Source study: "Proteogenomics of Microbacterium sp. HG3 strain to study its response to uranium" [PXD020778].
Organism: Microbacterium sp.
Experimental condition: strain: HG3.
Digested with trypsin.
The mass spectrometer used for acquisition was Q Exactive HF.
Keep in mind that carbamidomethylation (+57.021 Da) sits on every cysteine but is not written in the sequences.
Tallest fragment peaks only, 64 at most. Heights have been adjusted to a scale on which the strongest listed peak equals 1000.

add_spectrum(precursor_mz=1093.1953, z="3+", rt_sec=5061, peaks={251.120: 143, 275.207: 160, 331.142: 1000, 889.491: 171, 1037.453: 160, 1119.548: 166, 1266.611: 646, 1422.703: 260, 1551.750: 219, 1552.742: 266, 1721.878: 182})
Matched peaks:
275.207 → y2
889.491 → y7
1119.548 → y9
1266.611 → y10
1422.703 → y12
1551.750 → y13
331.142 → b3
1552.742 → y13 13C
Assignment: AQMFSLDDANVHNIAVEGVFDDCQNLVKK
Certainty: 90%
Modified residues: only the fixed ones | Matched intensity: 86% | Cleavages seen: 7 of 28 | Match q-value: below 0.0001 | Protein match: Threonine synthase (thrC, A0A4Y4B651) | Location: 173-201